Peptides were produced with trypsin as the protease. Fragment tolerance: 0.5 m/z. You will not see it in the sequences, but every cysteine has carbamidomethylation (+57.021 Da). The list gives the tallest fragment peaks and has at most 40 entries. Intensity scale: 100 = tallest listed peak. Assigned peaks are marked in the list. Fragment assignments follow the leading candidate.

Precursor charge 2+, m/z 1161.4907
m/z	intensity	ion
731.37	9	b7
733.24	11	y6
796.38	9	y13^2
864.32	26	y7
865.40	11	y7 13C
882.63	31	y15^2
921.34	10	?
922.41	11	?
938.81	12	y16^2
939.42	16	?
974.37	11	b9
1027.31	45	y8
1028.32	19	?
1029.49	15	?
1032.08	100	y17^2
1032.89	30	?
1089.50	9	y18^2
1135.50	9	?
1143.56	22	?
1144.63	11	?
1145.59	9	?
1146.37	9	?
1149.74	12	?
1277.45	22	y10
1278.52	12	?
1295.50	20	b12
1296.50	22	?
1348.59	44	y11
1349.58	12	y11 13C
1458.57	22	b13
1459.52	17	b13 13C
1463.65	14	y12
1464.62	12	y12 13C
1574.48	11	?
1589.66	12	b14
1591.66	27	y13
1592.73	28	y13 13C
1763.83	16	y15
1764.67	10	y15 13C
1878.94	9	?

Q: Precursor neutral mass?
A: The neutral mass is 2320.967 Da, from (m/z − 1.00728) × 2.

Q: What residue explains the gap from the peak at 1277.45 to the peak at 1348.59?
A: That is a gap of 71.14, so it matches alanine (A) (residue mass 71.04).

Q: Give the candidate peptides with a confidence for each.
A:
1) GSDWLGDQDAIHYMCEEAPK	high

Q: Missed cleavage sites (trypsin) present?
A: Missed cleavages: none.

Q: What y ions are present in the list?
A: y6, y7, y8, y10, y11, y12, y13, y15, y16, y17 and y18.

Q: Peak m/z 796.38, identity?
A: m/z 796.38 corresponds to y13^2, i.e. the last 13 residues (QDAIHYMCEEAPK), charge 2+.